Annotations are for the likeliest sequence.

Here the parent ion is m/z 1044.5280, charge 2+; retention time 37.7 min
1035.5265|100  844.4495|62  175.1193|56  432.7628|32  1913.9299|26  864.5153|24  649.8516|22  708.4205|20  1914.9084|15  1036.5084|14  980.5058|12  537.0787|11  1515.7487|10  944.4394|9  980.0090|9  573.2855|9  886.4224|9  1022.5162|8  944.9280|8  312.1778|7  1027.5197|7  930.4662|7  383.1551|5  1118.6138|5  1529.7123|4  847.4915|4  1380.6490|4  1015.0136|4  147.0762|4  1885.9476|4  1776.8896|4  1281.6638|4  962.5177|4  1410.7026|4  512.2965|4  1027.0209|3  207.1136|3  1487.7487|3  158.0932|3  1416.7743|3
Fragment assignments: y1 +R (175.1193), y2 +H (312.1778), y4 +TV (512.2965), y6 +PV (708.4205), y7 +R (864.5153), y11 2+ (649.8516), y14 2+ +LFE (844.4495), y16 2+ +GD (930.4662), y17 2+ +V (980.0090), b12 (1380.6490), b16 (1776.8896), b17 +H (1913.9299), y1-NH3 (158.0932), y7-NH3 (847.4915), y8-NH3 (962.5177), y10-NH3 (1118.6138), y11-NH3 (1281.6638), y12-NH3 (1410.7026), b4-H2O (383.1551), a17 (1885.9476), prec-H2O 2+ (1035.5265), y17 2+ iso1 (980.5058)
Top hit: EVGDLFEYGVDRPVTVHR, near certain, 99%
Modifications: none; Formula: C93H142N26O29; Precursor mass error: -1.0 ppm; Cleavages seen: 9 of 17; Taxon: Myxococcus xanthus; Observed mass: 2087.041 Da; Stretches of unproven order: G3-D4, L5-E7, Y8-D11, P13-V14, T15-V16

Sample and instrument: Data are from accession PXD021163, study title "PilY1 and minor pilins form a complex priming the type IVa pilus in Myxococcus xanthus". Biological source: Myxococcus xanthus DK 1622. Sample details: strain: DK1622 derivative. Proteolysis was carried out with trypsin. MS instrument: Q Exactive.